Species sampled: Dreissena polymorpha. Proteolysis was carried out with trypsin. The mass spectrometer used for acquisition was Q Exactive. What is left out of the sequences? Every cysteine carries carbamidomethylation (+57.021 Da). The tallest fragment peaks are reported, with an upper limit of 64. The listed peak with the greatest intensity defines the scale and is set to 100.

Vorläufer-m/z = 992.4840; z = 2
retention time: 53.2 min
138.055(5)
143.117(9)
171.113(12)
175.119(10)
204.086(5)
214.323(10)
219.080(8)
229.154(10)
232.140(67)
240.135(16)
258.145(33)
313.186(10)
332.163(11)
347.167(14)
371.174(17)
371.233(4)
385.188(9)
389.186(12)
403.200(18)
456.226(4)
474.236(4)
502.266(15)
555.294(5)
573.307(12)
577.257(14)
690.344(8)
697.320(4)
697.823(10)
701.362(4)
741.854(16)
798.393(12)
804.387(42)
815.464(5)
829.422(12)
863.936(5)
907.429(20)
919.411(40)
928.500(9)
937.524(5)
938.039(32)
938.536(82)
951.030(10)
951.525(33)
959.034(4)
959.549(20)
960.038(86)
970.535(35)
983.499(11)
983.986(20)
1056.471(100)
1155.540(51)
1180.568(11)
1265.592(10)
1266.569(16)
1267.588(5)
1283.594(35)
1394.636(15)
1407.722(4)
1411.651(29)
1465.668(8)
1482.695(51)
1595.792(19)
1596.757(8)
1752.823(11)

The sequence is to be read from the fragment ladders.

For the precursor at m/z 992.4840 in charge state 2+, the neutral mass is 1982.953 Da.

With water plus a proton (19.018) as the starting point, the y ladder from the C-terminus reads:
y1 175.119: +156.101 = R
y2 232.140: +57.021 = G
y3 347.167: +115.027 = D
y5 577.257: +230.090 = perhaps E + T, or M + V (order unknown)
y6 690.344: +113.087 = L/I
y7 804.387: +114.043 = N
y8 919.411: +115.024 = D
y9 1056.471: +137.060 = H
y10 1155.540: +99.069 = V
y11 1283.594: +128.054 = Q
y12 1411.651: +128.057 = Q
y13 1482.695: +71.044 = A
y14 1595.792: +113.097 = L/I
Intact peptide (MH+) less the final y ion: 388.17 = an unread stretch

b series, N-terminal residue first, counted from a proton (1.007):
b2 171.113: +170.106 = perhaps A + V, or G + L/I (order unknown)
b3 258.145: +87.032 = S
b4 389.186: +131.041 = M
b5 502.266: +113.080 = L/I
b6 573.307: +71.041 = A
b7 701.362: +128.055 = Q
b8 829.422: +128.060 = Q
b9 928.500: +99.078 = V
b11 1180.568: +252.068 = perhaps D + H (order unknown)
b? 1752.823: +572.255 = an unread stretch
Spacing between the final b ion and MH+ minus water: 213.13 = perhaps G + R, or N + V (order unknown)

Result: <gap 170.106>SMLAQQVHDNL<gap 230.090>DGR, incomplete where a mass is shown. Any L could be I.

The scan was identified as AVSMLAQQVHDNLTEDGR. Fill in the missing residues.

- AV: calculated 170.106, observed 170.106
- TE: calculated 230.090, observed 230.090
Peptide mass: 1982.948 Da (calculated).

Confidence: 0.99
Peak labels:
175.119 y1
232.140 y2
347.167 y3
577.257 y5
690.344 y6
804.387 y7
919.411 y8
1056.471 y9
1155.540 y10
1283.594 y11
1411.651 y12
1482.695 y13
741.854 y13++
1595.792 y14
798.393 y14++
907.429 y16++
171.113 b2
258.145 b3
389.186 b4
502.266 b5
573.307 b6
701.362 b7
829.422 b8
928.500 b9
1180.568 b11
1407.722 b13
1752.823 b16
1265.592 y11-H2O
1266.569 y11-NH3
1394.636 y12-NH3
697.320 y12-H2O++
697.823 y12-NH3++
1465.668 y13-NH3
240.135 b3-H2O
371.174 b4-H2O
555.294 b6-H2O
143.117 a2
219.080 internal SM
313.186 internal LAQ
332.163 internal SML
403.200 internal SMLA